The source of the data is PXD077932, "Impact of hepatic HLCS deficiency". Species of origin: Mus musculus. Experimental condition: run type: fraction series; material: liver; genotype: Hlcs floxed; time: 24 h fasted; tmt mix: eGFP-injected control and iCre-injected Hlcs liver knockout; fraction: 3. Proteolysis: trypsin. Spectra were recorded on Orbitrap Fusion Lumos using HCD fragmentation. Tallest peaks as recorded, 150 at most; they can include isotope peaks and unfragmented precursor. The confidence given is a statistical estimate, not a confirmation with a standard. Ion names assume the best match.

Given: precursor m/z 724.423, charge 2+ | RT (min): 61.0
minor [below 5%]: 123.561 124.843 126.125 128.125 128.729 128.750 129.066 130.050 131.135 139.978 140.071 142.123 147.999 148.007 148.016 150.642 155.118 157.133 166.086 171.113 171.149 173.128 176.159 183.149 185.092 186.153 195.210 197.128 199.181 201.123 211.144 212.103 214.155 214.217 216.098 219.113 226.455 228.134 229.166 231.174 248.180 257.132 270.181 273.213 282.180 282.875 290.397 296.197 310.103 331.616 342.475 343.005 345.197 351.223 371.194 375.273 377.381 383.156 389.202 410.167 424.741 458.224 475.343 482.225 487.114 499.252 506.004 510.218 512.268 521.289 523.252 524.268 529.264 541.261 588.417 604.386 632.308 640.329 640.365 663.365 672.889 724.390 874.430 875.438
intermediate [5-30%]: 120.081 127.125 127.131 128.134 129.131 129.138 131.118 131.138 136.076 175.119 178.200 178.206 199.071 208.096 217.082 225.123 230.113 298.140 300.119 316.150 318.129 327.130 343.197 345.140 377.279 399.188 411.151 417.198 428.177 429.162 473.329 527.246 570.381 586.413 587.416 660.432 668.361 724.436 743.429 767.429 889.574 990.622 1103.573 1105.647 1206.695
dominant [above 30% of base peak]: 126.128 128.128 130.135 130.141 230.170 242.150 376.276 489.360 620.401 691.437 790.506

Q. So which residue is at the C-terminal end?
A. K, that is, lysine.

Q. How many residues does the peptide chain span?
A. Peptide length = 11 residues.

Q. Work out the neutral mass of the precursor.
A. Subtract 1.00728 from the m/z and multiply the result by 2: 1446.831 Da.

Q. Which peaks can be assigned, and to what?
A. 691.437 -> y4, 376.276 -> y1, 790.506 -> y5, 489.360 -> y2, 230.170 -> intact tag, 620.401 -> y3, 126.128 -> reporter ion, 130.135 -> reporter ion, 130.141 -> reporter ion, 128.128 -> reporter ion, 242.150 -> b2, 128.134 -> reporter ion, 129.138 -> reporter ion, 131.138 -> reporter ion, 1206.695 -> y9, 127.131 -> reporter ion, 889.574 -> y6, 300.119 -> internal TDT-H2O, 990.622 -> y7, 129.131 -> reporter ion, 127.125 -> reporter ion, 225.123 -> b2-NH3, 217.082 -> internal TD, 318.129 -> internal TDT, 1105.647 -> y8, 417.198 -> internal TDTV, 345.140 -> internal QTD, 377.279 -> y1+i, 343.197 -> b3, 230.113 -> internal QT, 327.130 -> internal QTD-H2O, 316.150 -> internal DTV, 298.140 -> internal DTV-H2O, 199.071 -> internal TD-H2O, 173.128 -> internal TV-CO, 201.123 -> internal TV, 212.103 -> internal QT-H2O, 458.224 -> b4, 640.329 -> b6-H2O, 270.181 -> internal VVA, 214.155 -> a2, 126.125 -> reporter ion, 541.261 -> b5-H2O, 128.125 -> reporter ion, 171.113 -> internal VA, 231.174 -> intact tag+i, 131.135 -> reporter ion

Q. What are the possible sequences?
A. IQTDTVVAMLK(+229.16), probability 99%